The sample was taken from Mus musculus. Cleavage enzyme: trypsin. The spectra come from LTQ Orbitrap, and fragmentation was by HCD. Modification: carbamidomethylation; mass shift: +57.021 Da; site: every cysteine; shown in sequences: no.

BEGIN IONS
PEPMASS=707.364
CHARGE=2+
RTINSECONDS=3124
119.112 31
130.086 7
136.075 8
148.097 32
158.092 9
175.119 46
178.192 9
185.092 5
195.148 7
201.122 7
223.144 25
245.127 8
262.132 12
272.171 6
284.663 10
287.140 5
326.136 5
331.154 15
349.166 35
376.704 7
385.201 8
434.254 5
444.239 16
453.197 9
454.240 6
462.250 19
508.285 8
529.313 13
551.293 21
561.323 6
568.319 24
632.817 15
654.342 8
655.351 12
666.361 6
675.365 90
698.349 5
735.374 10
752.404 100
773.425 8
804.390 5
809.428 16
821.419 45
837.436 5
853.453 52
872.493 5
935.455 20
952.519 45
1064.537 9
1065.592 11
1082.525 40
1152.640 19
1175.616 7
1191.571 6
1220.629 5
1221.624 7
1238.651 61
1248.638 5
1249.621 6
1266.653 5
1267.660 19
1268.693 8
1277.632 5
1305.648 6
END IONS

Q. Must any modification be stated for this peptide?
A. Yes. Modification(s): dimethylation on the N-terminus, oxidation on M1 and dimethylation on K2.

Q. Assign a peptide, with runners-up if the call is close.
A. [Dimethyl]-M[Oxidation]K[Dimethyl]FNPFVTSDR, highly likely, 90%

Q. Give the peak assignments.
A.
158.092: y1-NH3
175.119: y1
529.313: b4-CH4SO
675.365: p-CH4SO(2+)
698.349: p-H2O(2+)
804.390: y7-NH3
821.419: y7
837.436: b6
935.455: y8
1082.525: y9
1175.616: b10-CH4SO
1220.629: y10-H2O
1221.624: y10-NH3
1238.651: y10